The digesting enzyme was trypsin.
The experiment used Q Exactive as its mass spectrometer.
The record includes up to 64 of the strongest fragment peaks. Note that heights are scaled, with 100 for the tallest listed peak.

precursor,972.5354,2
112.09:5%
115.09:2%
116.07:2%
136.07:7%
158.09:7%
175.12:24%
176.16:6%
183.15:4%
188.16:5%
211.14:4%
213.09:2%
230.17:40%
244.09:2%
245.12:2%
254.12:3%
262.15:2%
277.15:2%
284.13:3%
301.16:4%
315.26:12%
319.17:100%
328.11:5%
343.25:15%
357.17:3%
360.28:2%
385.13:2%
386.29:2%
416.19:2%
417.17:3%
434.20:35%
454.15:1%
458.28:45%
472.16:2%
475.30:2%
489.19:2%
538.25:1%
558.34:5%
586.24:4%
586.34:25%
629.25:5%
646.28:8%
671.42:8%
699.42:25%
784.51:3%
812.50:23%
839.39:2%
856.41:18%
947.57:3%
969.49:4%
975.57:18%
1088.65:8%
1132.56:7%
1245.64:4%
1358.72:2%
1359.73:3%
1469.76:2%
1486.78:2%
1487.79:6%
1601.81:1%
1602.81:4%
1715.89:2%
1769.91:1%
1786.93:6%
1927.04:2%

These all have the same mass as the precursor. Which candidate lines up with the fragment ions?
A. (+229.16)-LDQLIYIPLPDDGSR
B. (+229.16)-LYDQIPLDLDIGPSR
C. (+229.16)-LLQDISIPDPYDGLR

A, (+229.16)-LDQLIYIPLPDDGSR.

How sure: 99%
Fragment matches: 319.17 [y3+] | 458.28 [b2+] | 230.17 [intact tag] | 434.20 [y4+] | 699.42 [b4+] | 586.34 [b3+] | 175.12 [y1+] | 812.50 [b5+] | 975.57 [b6+] | 856.41 [y8+] | 343.25 [b1+] | 315.26 [a1+] | 1088.65 [b7+] | 671.42 [a4+] | 646.28 [y6+] | 158.09 [y1-NH3+] | 1132.56 [y10+] | 136.07 [immonium Y] | 629.25 [y6-NH3+] | 328.11 [int(PDD)] | 558.34 [a3+] | 112.09 [immonium R-NH3] | 301.16 [y3-H2O+] | 1245.64 [y11+] | 969.49 [y9+] | 183.15 [int(IP-CO)] | 211.14 [int(IP)] | 784.51 [a5+] | 947.57 [a6+] | 417.17 [y4-NH3+] | 357.17 [int(DQL)] | 1486.78 [y13+] | 1469.76 [y13-NH3+] | 244.09 [int(DQ)] | 245.12 [y2-NH3+] | 839.39 [y8-NH3+] | 385.13 [int(PDDG)] | 213.09 [int(PD)] | 277.15 [int(IY)] | 1358.72 [y12+] | 262.15 [y2+] | 416.19 [y4-H2O+] | 472.16 [int(PDDGS)] | 538.25 [int(PLPDD)] | 1601.81 [y14+]